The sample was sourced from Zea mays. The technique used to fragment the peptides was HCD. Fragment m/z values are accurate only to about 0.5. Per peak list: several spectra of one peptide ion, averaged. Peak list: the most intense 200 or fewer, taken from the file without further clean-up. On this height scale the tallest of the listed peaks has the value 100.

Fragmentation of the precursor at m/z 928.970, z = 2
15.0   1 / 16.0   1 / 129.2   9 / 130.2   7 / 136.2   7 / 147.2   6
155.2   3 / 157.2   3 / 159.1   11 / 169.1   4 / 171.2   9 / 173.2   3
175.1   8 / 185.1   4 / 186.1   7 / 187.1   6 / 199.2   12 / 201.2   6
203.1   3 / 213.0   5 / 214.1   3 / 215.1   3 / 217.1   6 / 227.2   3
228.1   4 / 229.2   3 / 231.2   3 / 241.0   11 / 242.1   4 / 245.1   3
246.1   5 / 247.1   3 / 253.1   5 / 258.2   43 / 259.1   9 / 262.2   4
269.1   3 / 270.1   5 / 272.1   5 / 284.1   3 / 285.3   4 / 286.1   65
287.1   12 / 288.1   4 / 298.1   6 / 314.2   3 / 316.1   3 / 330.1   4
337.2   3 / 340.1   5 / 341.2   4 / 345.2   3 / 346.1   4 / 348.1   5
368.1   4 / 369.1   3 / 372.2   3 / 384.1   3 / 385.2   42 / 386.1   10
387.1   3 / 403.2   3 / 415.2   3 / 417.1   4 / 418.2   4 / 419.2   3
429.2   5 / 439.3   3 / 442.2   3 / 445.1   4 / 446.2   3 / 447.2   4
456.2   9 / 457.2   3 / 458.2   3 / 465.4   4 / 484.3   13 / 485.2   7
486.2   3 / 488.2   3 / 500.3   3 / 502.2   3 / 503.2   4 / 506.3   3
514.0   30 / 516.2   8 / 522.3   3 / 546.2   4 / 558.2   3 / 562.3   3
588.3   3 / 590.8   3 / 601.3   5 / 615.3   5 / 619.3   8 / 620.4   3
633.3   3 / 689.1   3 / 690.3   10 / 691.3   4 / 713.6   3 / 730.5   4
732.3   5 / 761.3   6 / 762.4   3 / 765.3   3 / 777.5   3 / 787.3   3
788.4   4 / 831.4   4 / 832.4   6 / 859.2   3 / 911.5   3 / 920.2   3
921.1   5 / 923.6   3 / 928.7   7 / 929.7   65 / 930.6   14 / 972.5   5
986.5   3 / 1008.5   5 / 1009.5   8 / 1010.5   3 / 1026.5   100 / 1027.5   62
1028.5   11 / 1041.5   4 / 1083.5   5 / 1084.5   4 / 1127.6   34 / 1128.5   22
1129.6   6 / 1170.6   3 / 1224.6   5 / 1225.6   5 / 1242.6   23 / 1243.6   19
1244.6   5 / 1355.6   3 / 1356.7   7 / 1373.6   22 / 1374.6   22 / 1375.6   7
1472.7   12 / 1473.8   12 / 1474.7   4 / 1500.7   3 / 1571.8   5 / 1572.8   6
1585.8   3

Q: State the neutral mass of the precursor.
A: A neutral mass of 1855.925 Da follows from (m/z − 1.00728) × 2.

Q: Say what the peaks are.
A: 1026.5 [y12] | 286.1 [b2] | 1027.5 [y12 iso1] | 258.2 [a2] | 385.2 [b3] | 1127.6 [y13] | 514.0 [y12++] | 1242.6 [y14] | 1373.6 [y15] | 1128.5 [y13 iso1] | 1374.6 [y15 iso1] | 1243.6 [y14 iso1] | 484.3 [b4] | 1473.8 [y16 iso1] | 1472.7 [y16] | 690.3 [y8] | 386.1 [b3 iso1] | 456.2 [a4 or y11-H2O++] | 619.3 [y7] | 175.1 [y1] | 1009.5 [y12-NH3] | 832.4 [y10] | 761.3 [y9] | 1572.8 [y17 iso1] | 615.3 [b5] | 1225.6 [y14-NH3] | 1571.8 [y17] | 1224.6 [y14-H2O] | 601.3 [y7-H2O] | 262.2 [y2] | 691.3 [y8 iso1] | 831.4 [b7] | 730.5 [b6] | 762.4 [y9 iso1] | 620.4 [y7 iso1] | 245.1 [y2-NH3] | 1010.5 [y12-NH3 iso1] | 488.2 [y5-NH3] | 562.3 [y6] | 911.5 [y11-H2O]

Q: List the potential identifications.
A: WVVVMDTPPAAAGGSGVSR, secure, 99%

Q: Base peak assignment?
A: The peak at m/z 1026.5 is the ion y12, which here means the last 12 residues (PPAAAGGSGVSR), charge 1+.

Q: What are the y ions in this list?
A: y1, y2, y6, y7, y8, y9, y10, y12, y13, y14, y15, y16 and y17.

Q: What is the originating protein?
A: Organelle RRM domain-containing protein 1, chloroplastic (ORRM1, C0HFE5), residues 80 to 98.

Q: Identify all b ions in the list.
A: b2, b3, b4, b5, b6 and b7.